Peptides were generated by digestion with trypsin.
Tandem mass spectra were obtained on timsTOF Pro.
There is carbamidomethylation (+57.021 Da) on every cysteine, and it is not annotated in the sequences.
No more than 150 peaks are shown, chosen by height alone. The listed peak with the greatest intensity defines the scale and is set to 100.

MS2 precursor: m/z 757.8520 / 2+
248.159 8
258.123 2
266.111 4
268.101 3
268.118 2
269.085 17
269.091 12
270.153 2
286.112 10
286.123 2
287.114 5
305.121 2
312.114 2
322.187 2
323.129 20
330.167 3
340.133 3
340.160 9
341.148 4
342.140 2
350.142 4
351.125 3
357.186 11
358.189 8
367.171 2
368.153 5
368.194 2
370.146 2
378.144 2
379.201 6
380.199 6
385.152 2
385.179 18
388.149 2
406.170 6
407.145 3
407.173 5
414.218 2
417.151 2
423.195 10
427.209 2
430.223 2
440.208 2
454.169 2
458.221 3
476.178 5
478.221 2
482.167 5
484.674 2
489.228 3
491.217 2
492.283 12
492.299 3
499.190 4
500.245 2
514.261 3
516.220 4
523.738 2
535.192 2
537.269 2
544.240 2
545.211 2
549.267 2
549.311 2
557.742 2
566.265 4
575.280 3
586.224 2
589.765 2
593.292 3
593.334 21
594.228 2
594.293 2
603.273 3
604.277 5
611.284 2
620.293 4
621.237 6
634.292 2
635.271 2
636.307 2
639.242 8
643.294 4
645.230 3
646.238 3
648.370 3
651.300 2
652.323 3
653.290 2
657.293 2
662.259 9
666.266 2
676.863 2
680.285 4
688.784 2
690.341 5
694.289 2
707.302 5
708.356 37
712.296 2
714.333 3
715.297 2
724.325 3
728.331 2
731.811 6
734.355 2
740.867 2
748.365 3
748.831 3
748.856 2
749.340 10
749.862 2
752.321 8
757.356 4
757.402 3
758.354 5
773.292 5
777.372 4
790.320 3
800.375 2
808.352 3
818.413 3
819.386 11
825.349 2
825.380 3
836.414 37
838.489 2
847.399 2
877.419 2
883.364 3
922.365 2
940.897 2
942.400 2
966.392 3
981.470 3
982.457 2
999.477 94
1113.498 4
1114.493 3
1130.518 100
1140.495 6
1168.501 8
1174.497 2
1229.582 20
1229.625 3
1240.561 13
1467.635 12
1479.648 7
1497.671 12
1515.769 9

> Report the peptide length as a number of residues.
13 amino acid residues.

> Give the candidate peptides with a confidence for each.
{"GNNVMYQDTIMTK": "very high"}

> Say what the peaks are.
1130.518 y9, 999.477 y8, 836.414 y7, 708.356 y6, 593.334 y5, 1229.582 y10, 385.179 b4, 269.085 b3-NH3, 492.283 y4, 357.186 a4, 819.386 y7-NH3, 749.340 precursor-NH3 2+, 286.112 b3, 662.259 b6-NH3, 248.159 y2, 379.201 y3, 690.341 y6-H2O, 368.153 b4-NH3, 1113.498 y9-NH3, 499.190 b5-NH3, 516.220 b5, 330.167 internal DTI, 268.101 b3-H2O, 981.470 y8-H2O, 1114.493 y9-NH3 13C, 458.221 internal QDTI, 790.320 b7-NH3, 500.245 y8 2+, 982.457 y8-NH3, 367.171 b4-H2O, 922.365 b8

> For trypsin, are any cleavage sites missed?
Zero missed sites.

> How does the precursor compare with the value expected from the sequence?
Theoretical m/z 757.8525; mass error -0.7 ppm.